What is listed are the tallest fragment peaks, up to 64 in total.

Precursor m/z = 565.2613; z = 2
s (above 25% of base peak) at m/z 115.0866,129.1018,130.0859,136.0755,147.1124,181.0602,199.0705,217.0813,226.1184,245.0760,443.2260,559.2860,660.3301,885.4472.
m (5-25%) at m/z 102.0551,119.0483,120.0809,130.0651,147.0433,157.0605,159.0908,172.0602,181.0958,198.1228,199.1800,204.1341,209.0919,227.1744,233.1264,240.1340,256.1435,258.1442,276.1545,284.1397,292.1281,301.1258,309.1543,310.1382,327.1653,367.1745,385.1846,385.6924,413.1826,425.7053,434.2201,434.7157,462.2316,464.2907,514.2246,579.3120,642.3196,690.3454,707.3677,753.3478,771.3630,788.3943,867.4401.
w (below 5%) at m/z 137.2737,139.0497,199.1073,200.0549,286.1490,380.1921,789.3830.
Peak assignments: 102.0551 -> imm. E, 129.1018 -> y1-H2O, 130.0859 -> y1-NH3, 147.1124 -> y1, 159.0908 -> imm. W, 181.0958 -> int. TP-H2O, 198.1228 -> int. PQ-CO, 199.1073 -> int. TP, 217.0813 -> a2, 226.1184 -> int. PQ, 245.0760 -> b2, 256.1435 -> int. PW-CO, 258.1442 -> y2-H2O, 276.1545 -> y2, 284.1397 -> int. PW, 309.1543 -> int. PQT-H2O, 327.1653 -> int. PQT, 367.1745 -> int. TPW-H2O, 385.1846 -> int. TPW, 385.6924 -> y6-H2O^2+, 413.1826 -> int. PWE, 434.2201 -> y7-H2O^2+, 434.7157 -> y7-NH3^2+, 443.2260 -> y7^2+, 462.2316 -> y3, 514.2246 -> int. TPWE, 559.2860 -> y4, 642.3196 -> y5-H2O, 660.3301 -> y5, 771.3630 -> y6-NH3, 788.3943 -> y6, 867.4401 -> y7-H2O, 885.4472 -> y7
Proposed sequence: DEPQTPWEK (prob. 99%)
Modified residues: none | Chemical formula: C50H72N12O18 | Monoisotopic mass: 1128.5088 Da | Share of listed intensity explained: 69% | Backbone bonds with an ion: 7 of 8 | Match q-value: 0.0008 | Source protein: Apolipoprotein Ea (apoea, A0A1S3M355) | Taxon: Salmo salar | Neutral mass: 1128.508 Da

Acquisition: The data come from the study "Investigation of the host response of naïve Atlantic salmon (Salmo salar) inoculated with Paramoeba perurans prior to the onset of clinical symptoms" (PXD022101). The material is from Salmo salar. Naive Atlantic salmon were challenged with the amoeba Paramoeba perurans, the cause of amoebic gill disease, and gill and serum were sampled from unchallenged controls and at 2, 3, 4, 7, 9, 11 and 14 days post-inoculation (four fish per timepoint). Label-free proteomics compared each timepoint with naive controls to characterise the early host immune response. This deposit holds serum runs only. Sample conditions: material: blood serum. The proteins had been digested by trypsin. Fragmentation was carried out by HCD, with Q Exactive as the instrument.